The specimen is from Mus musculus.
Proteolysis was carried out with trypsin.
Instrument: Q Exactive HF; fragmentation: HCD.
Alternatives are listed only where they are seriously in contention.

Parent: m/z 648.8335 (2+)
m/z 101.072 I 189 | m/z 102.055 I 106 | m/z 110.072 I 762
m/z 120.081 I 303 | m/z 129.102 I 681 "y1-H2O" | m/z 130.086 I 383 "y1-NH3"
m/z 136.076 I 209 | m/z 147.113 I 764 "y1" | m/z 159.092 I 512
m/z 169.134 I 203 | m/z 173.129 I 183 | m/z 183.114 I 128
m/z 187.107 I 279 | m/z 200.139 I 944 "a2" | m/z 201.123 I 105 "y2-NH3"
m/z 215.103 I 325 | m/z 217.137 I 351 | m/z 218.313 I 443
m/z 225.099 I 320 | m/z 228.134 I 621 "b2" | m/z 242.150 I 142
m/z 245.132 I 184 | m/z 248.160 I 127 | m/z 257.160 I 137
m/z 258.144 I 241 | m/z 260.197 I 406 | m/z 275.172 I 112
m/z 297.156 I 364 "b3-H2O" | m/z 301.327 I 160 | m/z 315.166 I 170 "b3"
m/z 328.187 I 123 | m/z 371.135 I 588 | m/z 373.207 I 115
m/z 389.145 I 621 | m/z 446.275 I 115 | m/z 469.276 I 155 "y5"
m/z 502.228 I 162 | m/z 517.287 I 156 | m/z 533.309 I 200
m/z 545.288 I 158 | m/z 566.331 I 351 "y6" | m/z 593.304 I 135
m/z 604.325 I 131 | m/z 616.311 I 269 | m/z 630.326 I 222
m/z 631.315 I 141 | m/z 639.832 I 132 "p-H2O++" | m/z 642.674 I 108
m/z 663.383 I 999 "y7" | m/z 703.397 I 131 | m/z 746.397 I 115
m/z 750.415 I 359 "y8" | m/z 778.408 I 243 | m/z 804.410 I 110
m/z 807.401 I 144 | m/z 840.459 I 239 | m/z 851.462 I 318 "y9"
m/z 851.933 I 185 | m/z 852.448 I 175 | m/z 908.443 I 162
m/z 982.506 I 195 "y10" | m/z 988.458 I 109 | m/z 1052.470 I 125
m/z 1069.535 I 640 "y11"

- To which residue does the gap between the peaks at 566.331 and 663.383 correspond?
  Peak-to-peak difference 97.052; matches proline (P), residue mass 97.053.

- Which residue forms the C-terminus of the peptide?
  K = lysine.

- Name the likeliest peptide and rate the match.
  NLSMTSPPPGPAK
Match confidence: confident, 99%

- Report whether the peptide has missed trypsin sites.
  None were missed.